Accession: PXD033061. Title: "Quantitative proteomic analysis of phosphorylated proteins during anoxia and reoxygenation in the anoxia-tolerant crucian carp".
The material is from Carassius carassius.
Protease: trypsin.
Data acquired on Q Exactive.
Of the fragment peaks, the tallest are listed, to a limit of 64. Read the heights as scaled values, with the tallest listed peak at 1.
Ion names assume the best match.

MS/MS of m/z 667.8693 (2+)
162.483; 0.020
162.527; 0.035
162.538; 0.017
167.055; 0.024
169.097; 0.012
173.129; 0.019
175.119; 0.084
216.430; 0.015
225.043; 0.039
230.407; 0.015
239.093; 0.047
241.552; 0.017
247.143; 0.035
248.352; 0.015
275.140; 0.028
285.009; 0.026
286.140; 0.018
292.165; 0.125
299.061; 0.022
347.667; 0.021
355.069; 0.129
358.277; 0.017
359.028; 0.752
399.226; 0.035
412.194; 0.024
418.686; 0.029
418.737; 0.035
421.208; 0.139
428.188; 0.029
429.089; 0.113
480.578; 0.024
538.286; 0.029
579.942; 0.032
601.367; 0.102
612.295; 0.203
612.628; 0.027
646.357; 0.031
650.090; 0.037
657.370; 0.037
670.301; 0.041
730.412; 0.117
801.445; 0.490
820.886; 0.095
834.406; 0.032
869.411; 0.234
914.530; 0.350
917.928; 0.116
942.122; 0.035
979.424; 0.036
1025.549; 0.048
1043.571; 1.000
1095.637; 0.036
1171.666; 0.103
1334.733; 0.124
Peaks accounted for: [(175.119, "y1"), (601.367, "y5"), (730.412, "y6"), (801.445, "y7"), (914.530, "y8"), (1043.571, "y9"), (1171.666, "y10"), (292.165, "b2"), (421.208, "b3"), (275.140, "b2-17"), (1334.733, "p")]
What it could be:
1. YKEIAEELLAR (prob. 99%)
Modifications: none
Elemental formula: C60H99N15O19
Mass error: -0.1 ppm
Bonds covered: 7 of 10
Order not shown by the fragments: E7-A10